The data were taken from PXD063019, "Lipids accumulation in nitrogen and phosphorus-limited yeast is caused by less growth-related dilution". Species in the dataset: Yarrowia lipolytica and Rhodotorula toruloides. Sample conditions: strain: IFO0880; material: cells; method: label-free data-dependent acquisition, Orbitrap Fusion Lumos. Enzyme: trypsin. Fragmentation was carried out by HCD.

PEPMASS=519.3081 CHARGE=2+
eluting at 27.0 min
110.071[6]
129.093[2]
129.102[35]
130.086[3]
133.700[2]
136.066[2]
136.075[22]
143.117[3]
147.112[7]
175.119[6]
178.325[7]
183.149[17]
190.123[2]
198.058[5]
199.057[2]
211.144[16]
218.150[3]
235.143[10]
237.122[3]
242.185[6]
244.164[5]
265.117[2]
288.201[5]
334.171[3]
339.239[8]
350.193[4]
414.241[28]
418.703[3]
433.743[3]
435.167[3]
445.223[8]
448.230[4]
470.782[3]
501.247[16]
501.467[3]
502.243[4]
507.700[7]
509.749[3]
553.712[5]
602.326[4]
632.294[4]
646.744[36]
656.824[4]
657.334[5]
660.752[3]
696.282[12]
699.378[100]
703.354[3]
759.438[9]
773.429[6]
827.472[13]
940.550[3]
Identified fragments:
175.119: y1
288.201: y2
602.326: y5
699.378: y6
350.193: y6^2
827.472: y7
414.241: y7^2
940.550: y8
470.782: y8^2
211.144: b2
339.239: b3
183.149: a2
242.185: int LK
Peptide call: PLKPGQEIR, high
Chemical formula: C46H80N14O13
Explained intensity: 45%
Backbone bonds with an ion: 6 of 8
Order not fixed by the main ion series: G5-E7